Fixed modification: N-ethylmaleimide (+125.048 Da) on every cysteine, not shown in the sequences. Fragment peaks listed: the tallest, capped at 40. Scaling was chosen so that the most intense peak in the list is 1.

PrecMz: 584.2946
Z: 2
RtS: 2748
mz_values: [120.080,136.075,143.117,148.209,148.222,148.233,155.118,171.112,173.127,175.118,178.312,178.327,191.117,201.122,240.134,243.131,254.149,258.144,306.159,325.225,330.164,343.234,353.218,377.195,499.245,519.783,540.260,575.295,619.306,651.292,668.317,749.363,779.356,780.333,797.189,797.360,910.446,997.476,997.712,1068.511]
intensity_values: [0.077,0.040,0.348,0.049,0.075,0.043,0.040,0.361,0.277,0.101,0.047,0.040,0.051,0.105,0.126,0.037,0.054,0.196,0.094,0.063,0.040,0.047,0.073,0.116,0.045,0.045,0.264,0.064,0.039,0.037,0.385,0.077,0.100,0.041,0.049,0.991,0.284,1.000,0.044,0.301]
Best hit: VASIEQYAMR 99%
Modifications: none
Formula: C50H82N14O16S
Intensity explained: 85%
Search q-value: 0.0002
Precursor neutral mass: 1166.575 Da
Order not fixed by the main ion series: none
Matched peaks:
| m/z | ion |
|---|---|
| 997.476 | y8+ |
| 797.360 | y6+ |
| 668.317 | y5+ |
| 171.112 | b2+ |
| 143.117 | a2+ |
| 1068.511 | y9+ |
| 910.446 | y7+ |
| 173.127 | internal-SI-CO |
| 540.260 | y4+ |
| 258.144 | b3+ |
| 240.134 | b3-H2O+ |
| 377.195 | y3+ |
| 201.122 | internal-SI |
| 175.118 | y1+ |
| 779.356 | y6-H2O+ |
| 306.159 | y2+ |
| 353.218 | b4-H2O+ |
| 499.245 | y8++ |
| 780.333 | y6-NH3+ |
| 136.075 | imm Y |
| 330.164 | internal-SIE |
| 651.292 | y5-NH3+ |

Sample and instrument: The study covers Yarrowia lipolytica and Rhodotorula toruloides. Experimental condition: strain: IFO0880; material: cells; method: label-free data-dependent acquisition, Orbitrap Fusion Lumos. Protease used: trypsin. Note that fragmentation was by HCD.